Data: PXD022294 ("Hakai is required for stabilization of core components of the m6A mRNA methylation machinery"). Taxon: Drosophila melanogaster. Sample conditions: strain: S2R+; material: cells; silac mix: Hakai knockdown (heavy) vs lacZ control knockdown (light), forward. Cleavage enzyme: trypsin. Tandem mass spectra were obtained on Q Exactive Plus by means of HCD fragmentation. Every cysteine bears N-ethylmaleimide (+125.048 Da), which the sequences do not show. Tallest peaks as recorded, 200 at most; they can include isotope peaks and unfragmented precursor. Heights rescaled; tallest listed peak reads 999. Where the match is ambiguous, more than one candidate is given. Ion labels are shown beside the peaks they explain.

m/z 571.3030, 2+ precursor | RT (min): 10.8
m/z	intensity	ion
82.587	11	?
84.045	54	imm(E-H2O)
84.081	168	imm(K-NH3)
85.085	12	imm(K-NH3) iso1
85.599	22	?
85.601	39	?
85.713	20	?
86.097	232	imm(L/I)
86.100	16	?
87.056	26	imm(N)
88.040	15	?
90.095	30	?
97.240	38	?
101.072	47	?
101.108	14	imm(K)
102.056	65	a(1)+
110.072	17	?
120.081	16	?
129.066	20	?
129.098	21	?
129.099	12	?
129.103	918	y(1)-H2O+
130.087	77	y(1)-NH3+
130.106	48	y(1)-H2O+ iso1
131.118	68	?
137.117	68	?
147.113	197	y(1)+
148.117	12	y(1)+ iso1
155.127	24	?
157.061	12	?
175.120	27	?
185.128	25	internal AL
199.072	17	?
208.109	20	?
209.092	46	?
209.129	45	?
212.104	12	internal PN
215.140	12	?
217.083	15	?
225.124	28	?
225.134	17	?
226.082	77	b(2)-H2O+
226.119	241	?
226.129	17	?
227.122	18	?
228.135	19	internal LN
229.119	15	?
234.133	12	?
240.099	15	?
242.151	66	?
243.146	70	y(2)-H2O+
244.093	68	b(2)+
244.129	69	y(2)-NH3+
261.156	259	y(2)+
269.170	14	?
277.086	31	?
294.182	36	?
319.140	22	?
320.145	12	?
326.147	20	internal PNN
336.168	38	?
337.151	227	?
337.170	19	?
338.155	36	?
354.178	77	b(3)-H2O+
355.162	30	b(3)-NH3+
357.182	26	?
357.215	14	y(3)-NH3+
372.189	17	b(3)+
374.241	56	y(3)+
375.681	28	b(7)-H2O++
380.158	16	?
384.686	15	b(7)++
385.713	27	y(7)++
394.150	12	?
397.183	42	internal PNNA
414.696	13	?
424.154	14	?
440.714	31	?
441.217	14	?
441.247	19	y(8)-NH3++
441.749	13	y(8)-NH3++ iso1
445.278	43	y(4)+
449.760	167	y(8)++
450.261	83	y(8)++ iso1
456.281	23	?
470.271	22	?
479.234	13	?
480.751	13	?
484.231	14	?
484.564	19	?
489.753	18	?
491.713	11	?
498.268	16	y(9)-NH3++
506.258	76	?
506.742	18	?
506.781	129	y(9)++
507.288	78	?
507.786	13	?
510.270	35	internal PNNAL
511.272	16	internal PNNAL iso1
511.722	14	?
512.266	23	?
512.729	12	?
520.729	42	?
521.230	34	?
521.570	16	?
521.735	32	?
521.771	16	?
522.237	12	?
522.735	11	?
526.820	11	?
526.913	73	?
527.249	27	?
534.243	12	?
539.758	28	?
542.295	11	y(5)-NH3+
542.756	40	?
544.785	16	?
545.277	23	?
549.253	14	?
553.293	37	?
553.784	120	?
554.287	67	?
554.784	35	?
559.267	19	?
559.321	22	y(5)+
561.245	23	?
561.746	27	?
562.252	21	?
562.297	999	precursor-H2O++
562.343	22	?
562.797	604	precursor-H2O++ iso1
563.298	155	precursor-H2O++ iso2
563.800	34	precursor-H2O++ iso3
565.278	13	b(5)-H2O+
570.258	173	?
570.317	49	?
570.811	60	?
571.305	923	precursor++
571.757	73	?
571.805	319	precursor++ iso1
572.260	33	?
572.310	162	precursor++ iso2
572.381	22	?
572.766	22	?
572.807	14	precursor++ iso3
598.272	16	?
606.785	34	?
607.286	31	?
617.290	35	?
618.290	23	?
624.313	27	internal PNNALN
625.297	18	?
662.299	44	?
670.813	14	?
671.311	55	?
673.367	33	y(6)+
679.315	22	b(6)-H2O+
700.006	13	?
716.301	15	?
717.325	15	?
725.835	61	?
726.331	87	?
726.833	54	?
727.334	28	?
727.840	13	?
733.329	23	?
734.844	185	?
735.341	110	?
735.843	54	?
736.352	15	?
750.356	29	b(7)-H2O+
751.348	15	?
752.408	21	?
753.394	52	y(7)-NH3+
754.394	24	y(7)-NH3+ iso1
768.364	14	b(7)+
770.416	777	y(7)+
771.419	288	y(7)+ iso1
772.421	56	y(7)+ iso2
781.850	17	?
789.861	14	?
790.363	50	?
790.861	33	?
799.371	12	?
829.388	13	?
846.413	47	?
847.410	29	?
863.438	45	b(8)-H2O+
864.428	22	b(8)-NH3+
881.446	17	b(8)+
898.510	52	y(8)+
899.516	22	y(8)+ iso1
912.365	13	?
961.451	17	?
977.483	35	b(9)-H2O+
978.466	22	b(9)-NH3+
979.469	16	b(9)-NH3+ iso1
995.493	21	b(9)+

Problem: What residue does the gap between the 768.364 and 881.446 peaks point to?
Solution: The difference is 113.082, which corresponds to leucine or isoleucine (L/I), residue mass 113.084.

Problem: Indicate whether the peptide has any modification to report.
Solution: The answer is no.

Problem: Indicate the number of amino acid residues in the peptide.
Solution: A total of 10 residues.

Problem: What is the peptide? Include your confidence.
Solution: ENKPNNALNK (almost certain, 99%)

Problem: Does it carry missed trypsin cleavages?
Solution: The peptide contains none.

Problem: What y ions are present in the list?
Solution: y1, y2, y3, y4, y5, y6, y7, y8 and y9.